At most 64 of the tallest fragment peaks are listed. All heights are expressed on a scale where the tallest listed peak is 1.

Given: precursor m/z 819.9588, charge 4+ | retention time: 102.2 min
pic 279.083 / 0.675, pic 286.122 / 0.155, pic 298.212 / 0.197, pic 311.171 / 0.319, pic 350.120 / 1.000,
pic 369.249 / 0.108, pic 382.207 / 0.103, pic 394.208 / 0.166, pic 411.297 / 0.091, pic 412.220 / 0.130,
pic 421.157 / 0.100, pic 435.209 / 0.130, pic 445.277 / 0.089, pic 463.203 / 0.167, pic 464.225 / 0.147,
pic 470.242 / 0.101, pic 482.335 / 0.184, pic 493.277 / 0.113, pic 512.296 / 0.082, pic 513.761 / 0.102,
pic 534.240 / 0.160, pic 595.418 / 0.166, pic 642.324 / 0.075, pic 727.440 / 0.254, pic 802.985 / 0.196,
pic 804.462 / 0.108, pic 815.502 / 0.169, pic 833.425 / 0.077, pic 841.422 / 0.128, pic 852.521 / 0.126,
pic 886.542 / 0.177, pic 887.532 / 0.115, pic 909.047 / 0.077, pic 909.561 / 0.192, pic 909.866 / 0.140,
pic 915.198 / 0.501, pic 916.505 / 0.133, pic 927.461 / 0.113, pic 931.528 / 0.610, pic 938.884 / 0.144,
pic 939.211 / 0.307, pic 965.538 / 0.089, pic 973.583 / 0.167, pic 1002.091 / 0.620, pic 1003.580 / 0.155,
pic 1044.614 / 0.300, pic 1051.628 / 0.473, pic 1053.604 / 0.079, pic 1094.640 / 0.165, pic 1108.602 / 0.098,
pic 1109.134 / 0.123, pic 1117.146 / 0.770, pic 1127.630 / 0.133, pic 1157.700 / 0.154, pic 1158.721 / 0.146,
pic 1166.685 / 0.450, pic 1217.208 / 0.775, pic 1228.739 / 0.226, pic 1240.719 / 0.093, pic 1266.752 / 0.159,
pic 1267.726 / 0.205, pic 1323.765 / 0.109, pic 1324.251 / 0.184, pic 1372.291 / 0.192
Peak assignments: b2 at 279.083 | b3-CH4SO at 286.122 | LIA internal at 298.212 | PNV internal at 311.171 | b3 at 350.120 | APNV internal at 382.207 | PNVT internal at 412.220 | a4 at 435.209 | y4 at 445.277 | b4 at 463.203 | b5-CH4SO at 470.242 | y10^2 at 512.296 | b5 at 534.240 | y16^2 at 802.985 | y8 at 815.502 | y17^2 at 852.521 | y9 at 886.542 | y18^2 at 909.047 | y27^3 at 915.198 | y28^3 at 938.884 | y28^3 isotope at 939.211 | y19^2 at 973.583 | y20^2 at 1002.091 | y21^2 at 1051.628 | y11 at 1094.640 | y22^2 at 1117.146 | b22^2 at 1127.630 | y23^2 at 1166.685 | y24^2 at 1217.208 | y25^2 at 1266.752 | y26^2 at 1323.765 | y27^2 at 1372.291
Best candidate: MM[+15.9949]AIAPNVTVMVGELVGARLIAHAGSLLNLAK - 55%; M[+15.9949]MAIAPNVTVMVGELVGARLIAHAGSLLNLAK - 40%
Too few site-determining ions to place the modification firmly.
Source protein: Nucleolar protein 58 (NOP58, Q9Y2X3)
Location: 279-310
Organism: Homo sapiens
Neutral mass: 3275.806 Da

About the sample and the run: Sample origin: Homo sapiens. Sample conditions: strain: U2OS; treatment: hydroxyurea; time: 2 h; extract: His10-SUMO-2 conjugate purification (denaturing). Proteins were proteolysed with trypsin. Fragmentation was done with HCD.